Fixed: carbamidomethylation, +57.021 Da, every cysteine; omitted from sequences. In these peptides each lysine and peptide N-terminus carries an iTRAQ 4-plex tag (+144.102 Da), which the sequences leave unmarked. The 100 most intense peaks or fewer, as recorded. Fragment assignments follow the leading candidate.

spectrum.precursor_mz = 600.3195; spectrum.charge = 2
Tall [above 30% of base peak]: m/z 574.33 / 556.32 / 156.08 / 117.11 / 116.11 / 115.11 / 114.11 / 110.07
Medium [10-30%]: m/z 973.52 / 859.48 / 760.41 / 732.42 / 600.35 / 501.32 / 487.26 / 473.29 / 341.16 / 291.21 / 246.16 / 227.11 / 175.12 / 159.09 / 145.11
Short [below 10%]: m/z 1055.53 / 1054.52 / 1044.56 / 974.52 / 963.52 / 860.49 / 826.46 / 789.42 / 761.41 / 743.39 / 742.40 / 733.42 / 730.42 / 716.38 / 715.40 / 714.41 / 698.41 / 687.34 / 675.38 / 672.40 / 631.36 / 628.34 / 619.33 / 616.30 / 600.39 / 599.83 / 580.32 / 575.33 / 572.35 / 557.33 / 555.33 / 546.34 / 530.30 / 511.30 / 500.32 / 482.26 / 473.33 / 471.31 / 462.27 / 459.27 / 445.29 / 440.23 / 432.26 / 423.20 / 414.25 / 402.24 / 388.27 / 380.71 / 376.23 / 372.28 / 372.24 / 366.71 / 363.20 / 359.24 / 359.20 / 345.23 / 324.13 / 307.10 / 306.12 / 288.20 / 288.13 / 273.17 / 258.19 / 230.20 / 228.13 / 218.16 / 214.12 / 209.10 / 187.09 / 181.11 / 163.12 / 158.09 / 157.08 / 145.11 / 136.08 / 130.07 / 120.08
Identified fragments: 156.08: y1, 227.11: y2, 341.16: y3, 440.23: y4, 246.16: b1, 359.24: b2, 473.29: b3, 574.33: b4, 760.41: b5, 859.48: b6, 973.52: b7, 1044.56: b8, 209.10: y2-18, 324.13: y3-17, 423.20: y4-17, 556.32: b4-18, 742.40: b5-18, 218.16: a1, 445.29: a3, 546.34: a4, 732.42: a5, 214.12: internal VN, 228.13: internal LN, 288.13: internal TW, 110.07: imm H, 159.09: imm W, 145.11: whole tag, 114.11: tag reporter, 115.11: tag reporter, 116.11: tag reporter, 117.11: tag reporter, 157.08: y1 iso1, 557.33: b4-18 iso1, 575.33: b4 iso1, 733.42: a5 iso1, 761.41: b5 iso1, 860.49: b6 iso1, 974.52: b7 iso1
Best candidate: TLNTWVNAH [99%]
Modified residues: only the fixed ones; Calculated monoisotopic mass: 1198.6217 Da; Explained intensity: 66%; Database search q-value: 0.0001; Protein's organism: Mus musculus; Observed mass: 1198.624 Da; Stretches of unproven order: none

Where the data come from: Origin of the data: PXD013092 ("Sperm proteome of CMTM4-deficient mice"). Organism(s): Mus musculus. The sample: material: sperm; itraq mix: Cmtm4 knockout and wild type. Protein digestion was performed with trypsin. Acquisition instrument: Q Exactive.